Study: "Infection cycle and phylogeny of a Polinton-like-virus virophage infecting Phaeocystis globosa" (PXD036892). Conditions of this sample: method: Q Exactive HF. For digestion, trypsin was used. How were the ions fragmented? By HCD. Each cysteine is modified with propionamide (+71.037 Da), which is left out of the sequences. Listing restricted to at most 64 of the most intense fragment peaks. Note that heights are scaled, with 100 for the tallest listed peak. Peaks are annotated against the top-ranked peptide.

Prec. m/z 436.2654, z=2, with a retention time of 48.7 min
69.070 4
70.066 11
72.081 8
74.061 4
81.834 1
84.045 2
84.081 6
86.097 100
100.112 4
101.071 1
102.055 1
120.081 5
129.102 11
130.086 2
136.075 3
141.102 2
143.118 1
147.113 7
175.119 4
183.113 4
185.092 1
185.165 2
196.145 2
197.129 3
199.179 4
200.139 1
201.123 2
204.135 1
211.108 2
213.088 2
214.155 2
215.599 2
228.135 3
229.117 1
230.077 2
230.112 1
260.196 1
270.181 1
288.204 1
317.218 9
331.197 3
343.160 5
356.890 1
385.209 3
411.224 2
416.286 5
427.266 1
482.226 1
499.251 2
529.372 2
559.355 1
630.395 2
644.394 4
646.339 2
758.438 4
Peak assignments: 72.081 is imm(V), 84.081 is imm(K-NH3), 86.097 is imm(L/I), 129.102 is y1-H2O, 130.086 is y1-NH3, 147.113 is y1, 200.139 is a2, 201.123 is int DL-CO, 211.108 is b2-NH3, 228.135 is b2, 229.117 is int DL, 230.077 is int ND, 260.196 is y2, 270.181 is int LVG, 317.218 is y3, 343.160 is b3, 385.209 is int DLVG, 416.286 is y4, 427.266 is prec-H2O++, 529.372 is y5, 644.394 is y6, 758.438 is y7
Leading candidate: INDLVGIK
Confidence in the match: 99%
Chemical formula: C39H70N10O12
Theoretical neutral mass: 870.5175 Da
Mass error: -1.4 ppm
Matched intensity: 68%
Order taken from the database: none